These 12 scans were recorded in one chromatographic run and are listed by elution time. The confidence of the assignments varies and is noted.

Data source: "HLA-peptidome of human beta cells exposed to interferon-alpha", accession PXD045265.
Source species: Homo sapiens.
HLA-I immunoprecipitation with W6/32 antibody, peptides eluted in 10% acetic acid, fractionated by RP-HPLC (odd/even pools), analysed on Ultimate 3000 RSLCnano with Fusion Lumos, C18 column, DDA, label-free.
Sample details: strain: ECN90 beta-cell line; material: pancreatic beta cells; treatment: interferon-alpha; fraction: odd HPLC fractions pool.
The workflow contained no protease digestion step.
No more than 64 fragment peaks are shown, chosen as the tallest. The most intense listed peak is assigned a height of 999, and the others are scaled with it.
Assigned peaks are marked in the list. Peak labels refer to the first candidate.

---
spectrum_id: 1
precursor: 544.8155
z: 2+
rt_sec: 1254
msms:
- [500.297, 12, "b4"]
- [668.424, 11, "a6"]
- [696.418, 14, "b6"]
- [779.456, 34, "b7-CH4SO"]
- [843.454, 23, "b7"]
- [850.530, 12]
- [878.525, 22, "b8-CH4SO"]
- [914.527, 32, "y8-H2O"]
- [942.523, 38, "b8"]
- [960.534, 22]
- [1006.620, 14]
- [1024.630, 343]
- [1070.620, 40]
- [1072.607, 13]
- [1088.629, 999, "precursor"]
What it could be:
  RSQKPVM[Oxidation]VK: 90%

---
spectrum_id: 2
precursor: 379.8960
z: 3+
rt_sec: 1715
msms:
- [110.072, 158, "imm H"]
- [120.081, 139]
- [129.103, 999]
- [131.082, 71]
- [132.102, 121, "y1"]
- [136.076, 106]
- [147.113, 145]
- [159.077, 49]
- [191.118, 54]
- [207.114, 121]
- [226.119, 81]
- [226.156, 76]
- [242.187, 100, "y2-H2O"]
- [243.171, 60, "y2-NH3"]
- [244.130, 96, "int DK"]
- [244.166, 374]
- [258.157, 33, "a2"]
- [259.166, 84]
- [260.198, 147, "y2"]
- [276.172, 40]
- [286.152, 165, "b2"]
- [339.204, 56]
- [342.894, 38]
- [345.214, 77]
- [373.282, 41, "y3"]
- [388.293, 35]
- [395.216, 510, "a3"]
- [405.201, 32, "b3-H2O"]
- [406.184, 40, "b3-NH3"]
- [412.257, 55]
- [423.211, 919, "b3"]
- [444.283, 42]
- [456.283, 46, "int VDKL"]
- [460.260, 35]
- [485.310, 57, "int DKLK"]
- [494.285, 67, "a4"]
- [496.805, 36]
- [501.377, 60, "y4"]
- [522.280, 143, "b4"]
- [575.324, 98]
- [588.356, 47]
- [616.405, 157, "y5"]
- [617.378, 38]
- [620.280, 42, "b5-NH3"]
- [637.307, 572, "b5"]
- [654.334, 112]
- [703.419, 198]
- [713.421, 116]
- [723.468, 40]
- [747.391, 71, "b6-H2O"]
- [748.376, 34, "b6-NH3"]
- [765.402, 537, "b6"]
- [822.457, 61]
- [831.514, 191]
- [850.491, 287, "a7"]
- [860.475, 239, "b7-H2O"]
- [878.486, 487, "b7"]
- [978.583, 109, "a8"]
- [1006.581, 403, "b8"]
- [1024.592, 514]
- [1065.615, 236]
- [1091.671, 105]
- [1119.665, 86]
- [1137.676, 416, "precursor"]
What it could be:
  REHVDKLKI: 99%

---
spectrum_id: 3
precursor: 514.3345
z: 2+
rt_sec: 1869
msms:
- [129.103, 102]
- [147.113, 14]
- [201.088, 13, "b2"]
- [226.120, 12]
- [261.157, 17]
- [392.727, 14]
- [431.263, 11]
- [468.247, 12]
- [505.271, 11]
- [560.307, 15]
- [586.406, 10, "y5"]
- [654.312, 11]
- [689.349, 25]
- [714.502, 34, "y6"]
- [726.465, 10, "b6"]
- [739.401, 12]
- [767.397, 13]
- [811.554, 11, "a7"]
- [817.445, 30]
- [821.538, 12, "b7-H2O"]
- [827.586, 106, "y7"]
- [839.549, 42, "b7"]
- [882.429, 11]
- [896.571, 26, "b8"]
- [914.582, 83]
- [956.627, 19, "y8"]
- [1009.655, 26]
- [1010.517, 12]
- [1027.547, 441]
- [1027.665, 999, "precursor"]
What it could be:
  AEIKRKLGI: 90%

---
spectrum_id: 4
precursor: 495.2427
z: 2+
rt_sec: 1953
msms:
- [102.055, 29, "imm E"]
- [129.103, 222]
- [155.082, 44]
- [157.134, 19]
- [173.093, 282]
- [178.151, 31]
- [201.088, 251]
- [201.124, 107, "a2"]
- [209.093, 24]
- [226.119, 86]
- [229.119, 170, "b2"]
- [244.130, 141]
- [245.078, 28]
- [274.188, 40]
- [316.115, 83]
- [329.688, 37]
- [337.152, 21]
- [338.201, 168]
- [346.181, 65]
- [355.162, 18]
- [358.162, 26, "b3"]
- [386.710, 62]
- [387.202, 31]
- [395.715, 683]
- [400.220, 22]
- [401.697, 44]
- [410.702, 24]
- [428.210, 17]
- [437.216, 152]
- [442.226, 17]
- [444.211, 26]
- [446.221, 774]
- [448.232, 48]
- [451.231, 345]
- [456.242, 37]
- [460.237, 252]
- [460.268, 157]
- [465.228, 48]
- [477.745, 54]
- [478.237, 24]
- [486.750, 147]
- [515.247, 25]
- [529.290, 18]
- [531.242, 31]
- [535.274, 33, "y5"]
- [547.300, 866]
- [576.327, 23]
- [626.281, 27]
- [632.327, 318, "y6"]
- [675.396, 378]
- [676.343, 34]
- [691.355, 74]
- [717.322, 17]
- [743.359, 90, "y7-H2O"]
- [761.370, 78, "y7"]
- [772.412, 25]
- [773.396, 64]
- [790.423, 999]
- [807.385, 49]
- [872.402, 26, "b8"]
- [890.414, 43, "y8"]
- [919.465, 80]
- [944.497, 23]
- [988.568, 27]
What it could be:
  VEEPSSKDV: 90%

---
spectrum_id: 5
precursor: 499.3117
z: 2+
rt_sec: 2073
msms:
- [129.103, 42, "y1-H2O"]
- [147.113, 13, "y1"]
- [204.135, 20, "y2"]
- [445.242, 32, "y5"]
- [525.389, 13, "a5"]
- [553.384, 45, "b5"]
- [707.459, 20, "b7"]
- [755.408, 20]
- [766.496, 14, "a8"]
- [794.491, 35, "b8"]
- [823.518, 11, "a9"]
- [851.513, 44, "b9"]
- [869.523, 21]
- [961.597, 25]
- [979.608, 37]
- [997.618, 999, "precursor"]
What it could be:
  LLRGLPGSGK: 70%
  ILRGLPGSGK: 15%
These differ only by I and L, which have the same mass.

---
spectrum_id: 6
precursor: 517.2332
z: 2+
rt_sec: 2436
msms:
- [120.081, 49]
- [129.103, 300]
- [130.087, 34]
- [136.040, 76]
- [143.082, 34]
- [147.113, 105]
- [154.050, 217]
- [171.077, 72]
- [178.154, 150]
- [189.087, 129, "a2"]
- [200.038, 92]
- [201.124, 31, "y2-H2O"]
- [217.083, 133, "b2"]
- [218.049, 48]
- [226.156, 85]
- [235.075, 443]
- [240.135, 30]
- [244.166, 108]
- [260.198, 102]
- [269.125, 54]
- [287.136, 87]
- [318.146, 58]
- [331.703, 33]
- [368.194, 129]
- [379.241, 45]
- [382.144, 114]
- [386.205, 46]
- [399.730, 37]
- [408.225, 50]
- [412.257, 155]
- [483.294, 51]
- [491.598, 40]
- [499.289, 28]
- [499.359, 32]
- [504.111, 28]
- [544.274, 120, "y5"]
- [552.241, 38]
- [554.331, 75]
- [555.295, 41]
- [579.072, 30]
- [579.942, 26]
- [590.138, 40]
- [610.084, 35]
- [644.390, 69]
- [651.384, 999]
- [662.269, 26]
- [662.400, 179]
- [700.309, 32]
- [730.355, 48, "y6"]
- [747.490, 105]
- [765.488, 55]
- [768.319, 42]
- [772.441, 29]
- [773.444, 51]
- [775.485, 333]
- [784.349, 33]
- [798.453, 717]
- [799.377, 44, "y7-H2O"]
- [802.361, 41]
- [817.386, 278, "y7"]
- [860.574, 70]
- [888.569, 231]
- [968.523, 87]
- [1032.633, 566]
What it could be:
  SESWTSHTV: 90%
Looks chimeric with: SM[Oxidation]FPAAPAPK/2 at m/z 516.76, with y1 147.113; b2 235.075; y2 244.166; b3 382.144; y4 412.257; y5 483.294; y6 554.331; y7 651.384; y8 798.453

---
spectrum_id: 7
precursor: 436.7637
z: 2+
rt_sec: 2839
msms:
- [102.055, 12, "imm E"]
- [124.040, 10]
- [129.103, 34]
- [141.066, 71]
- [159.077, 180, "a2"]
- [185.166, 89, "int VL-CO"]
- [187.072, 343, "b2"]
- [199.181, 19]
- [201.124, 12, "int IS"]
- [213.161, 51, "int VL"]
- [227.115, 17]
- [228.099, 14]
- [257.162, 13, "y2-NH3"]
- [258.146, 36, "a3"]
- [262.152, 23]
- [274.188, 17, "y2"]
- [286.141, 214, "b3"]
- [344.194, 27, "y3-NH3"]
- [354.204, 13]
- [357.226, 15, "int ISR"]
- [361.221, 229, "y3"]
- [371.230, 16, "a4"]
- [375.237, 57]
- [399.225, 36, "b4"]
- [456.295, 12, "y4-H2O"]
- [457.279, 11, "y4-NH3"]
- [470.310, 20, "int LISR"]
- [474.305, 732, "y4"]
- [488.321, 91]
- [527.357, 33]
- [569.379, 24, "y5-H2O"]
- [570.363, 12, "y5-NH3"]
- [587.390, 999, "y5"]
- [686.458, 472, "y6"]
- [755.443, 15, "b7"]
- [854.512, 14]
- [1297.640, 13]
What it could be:
  GEVLISRV: 99%

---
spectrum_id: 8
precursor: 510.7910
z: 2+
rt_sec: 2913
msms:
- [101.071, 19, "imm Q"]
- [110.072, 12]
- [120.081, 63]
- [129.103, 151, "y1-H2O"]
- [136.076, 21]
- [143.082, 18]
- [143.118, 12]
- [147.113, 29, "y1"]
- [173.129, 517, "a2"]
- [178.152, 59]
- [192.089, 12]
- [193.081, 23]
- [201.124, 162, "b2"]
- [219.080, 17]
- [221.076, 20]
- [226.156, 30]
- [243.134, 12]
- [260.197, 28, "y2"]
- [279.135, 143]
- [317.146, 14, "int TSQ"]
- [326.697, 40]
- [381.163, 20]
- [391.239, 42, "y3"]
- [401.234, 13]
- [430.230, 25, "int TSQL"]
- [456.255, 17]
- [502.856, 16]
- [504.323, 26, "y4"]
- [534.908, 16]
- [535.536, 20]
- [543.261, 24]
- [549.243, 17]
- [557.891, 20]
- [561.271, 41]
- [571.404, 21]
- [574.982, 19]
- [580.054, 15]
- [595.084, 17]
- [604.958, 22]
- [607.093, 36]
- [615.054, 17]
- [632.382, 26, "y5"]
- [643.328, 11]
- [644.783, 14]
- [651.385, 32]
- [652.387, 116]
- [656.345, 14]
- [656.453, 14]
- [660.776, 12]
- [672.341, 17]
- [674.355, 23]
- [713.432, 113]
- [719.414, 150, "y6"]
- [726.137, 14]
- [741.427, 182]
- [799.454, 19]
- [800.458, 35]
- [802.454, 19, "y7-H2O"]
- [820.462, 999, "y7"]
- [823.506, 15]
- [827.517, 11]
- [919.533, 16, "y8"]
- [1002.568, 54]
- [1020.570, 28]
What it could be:
  TVTSQLMLK: 99%

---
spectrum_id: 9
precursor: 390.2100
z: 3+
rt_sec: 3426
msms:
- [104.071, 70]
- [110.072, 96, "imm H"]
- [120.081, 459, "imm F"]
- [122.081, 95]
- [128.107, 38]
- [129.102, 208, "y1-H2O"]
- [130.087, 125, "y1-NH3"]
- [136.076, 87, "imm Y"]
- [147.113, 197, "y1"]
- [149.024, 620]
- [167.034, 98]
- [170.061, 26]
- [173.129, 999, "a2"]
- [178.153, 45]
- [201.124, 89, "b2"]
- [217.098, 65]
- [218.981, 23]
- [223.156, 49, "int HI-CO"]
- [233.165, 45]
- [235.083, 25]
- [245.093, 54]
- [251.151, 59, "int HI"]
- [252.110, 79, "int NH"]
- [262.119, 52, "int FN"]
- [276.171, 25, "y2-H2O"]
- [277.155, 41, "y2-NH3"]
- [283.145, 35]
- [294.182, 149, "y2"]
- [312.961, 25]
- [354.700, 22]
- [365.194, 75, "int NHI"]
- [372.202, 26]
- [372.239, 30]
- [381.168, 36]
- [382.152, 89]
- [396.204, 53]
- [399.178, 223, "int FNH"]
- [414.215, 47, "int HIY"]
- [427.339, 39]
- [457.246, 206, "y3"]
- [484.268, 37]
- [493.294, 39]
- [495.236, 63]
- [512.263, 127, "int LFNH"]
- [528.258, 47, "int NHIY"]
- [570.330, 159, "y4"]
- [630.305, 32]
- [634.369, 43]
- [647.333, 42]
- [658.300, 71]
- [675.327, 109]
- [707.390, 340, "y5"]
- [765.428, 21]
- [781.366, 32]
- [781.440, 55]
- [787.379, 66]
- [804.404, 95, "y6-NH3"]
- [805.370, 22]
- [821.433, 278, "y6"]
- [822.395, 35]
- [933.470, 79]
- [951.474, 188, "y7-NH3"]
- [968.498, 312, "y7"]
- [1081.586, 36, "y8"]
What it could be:
  SLFNHIYFK: 99%

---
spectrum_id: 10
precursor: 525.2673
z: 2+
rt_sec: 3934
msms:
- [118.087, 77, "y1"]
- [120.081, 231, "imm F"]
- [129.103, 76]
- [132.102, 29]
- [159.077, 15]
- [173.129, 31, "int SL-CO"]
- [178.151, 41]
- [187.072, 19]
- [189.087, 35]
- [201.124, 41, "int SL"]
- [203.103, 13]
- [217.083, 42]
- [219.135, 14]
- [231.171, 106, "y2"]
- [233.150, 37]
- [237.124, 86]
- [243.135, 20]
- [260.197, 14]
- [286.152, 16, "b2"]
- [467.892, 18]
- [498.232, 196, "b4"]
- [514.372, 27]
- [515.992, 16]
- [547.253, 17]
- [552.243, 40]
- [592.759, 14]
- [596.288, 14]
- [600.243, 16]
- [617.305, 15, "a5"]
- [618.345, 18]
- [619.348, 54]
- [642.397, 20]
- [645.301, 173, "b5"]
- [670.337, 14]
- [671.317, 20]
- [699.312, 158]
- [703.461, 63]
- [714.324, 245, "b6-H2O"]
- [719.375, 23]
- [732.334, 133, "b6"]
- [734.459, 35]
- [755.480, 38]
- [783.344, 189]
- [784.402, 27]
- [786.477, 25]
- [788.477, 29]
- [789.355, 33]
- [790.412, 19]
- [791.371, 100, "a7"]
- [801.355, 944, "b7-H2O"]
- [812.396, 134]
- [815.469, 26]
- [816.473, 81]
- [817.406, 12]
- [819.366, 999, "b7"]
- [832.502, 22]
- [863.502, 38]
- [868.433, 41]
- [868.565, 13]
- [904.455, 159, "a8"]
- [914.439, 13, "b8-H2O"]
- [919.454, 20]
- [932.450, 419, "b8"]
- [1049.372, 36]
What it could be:
  REPDFSSLV: 99%

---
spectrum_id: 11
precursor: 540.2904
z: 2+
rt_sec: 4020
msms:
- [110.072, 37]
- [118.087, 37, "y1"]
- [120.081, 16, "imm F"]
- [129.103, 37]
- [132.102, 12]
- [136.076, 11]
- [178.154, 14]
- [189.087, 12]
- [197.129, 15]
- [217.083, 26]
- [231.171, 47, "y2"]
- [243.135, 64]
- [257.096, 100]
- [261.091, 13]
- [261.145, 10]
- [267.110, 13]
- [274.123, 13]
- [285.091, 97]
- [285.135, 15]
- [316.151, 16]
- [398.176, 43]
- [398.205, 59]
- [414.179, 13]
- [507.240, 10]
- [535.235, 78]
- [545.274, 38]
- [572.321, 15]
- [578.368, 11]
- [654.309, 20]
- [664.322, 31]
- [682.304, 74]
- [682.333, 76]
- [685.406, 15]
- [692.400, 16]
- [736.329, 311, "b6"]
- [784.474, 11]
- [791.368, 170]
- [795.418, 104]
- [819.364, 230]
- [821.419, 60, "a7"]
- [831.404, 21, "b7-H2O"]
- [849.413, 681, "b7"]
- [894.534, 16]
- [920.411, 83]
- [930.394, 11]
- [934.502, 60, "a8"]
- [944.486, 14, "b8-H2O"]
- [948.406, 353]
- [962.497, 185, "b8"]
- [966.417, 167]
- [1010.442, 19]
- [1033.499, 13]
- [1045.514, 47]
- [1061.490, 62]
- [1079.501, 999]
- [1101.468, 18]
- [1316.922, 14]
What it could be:
  TERSFDLLV: 85%
  none of these: 15%

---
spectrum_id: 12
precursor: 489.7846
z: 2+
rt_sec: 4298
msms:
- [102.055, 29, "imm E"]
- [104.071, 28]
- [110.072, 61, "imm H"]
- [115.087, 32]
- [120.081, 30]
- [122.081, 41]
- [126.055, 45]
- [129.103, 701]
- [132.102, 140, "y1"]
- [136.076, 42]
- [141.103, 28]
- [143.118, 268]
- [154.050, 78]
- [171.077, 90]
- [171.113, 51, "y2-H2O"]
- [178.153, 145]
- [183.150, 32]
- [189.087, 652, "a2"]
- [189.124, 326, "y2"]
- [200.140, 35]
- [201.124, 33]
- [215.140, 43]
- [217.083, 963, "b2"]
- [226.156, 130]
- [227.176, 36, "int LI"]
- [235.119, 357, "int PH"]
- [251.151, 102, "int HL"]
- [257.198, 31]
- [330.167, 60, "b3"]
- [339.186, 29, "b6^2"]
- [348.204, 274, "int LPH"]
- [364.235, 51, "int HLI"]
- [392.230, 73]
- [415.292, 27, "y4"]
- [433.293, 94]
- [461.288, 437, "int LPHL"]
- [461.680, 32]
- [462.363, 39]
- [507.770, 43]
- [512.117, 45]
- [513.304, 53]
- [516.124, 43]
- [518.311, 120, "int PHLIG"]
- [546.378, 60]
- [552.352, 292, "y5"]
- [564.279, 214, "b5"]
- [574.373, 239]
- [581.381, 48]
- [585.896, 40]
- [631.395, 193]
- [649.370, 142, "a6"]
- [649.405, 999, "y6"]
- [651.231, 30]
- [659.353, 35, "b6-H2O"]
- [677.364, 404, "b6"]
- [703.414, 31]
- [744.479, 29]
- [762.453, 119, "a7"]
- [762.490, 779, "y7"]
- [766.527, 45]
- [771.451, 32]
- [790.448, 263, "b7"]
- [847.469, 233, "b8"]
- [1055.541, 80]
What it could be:
  SELPHLIGI: 99%